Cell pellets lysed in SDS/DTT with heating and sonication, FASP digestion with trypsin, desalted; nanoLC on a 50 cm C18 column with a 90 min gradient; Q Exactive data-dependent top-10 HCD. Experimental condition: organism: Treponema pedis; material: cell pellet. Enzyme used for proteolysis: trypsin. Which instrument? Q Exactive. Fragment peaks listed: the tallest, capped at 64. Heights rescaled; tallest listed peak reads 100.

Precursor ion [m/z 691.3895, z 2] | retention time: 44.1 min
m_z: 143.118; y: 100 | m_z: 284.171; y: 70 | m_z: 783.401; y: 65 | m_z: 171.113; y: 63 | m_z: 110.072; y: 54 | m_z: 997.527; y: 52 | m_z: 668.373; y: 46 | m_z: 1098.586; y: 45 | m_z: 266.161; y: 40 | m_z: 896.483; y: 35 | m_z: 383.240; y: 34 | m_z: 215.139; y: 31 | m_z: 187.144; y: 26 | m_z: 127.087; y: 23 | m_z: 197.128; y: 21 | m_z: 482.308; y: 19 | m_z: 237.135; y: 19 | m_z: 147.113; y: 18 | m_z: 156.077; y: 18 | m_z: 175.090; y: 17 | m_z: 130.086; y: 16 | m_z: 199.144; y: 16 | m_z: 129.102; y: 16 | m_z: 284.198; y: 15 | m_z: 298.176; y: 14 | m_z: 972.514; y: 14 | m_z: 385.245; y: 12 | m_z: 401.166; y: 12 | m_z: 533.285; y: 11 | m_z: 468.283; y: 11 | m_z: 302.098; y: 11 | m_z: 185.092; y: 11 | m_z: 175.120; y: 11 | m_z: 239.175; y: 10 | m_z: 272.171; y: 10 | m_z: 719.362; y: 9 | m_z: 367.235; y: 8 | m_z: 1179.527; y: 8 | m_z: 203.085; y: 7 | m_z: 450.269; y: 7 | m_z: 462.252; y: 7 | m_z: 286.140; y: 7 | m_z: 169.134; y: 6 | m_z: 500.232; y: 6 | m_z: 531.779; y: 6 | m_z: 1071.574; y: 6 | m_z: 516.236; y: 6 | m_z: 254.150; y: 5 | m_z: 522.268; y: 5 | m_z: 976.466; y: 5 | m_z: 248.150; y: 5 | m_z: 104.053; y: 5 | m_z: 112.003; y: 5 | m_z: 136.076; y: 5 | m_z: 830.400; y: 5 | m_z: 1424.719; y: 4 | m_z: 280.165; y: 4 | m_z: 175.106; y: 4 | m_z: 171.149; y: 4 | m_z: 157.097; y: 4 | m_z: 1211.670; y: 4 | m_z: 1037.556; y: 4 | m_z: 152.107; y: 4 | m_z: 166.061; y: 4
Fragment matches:
  147.113 y(1) +K
  284.171 y(2) +H
  383.240 y(3) +V
  482.308 y(4) +V
  668.373 y(6) +GE
  783.401 y(7) +D
  896.483 y(8) +I
  997.527 y(9) +T
  1211.670 y(11) +LT
  171.113 b(2) +GI
  284.198 b(3) +L
  385.245 b(4) +T
  129.102 y(1)-H2O
  130.086 y(1)-NH3
  266.161 y(2)-H2O
  367.235 b(4)-H2O
  468.283 b(5)-H2O
  143.118 a(2)
  171.149 internal VV-CO
  187.144 internal LT-CO
  197.128 internal LT-H2O
  199.144 internal VV
  215.139 internal LT
  237.135 internal VH
  286.140 internal IDG
  302.098 internal DGE
  401.166 internal DGEV
  110.072 Imm-H
Plausible peptides:
  GILTTIDGEVVHK | very strong, 99%
Modified residues: none; Theoretical neutral mass: 1380.7613 Da; Explained intensity: 72%; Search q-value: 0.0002; Protein match: proton-translocating NAD(P)(+) transhydrogenase (TPE_1738, S5ZNP3); Residues whose order the peaks leave open: G1-I2, G8-E9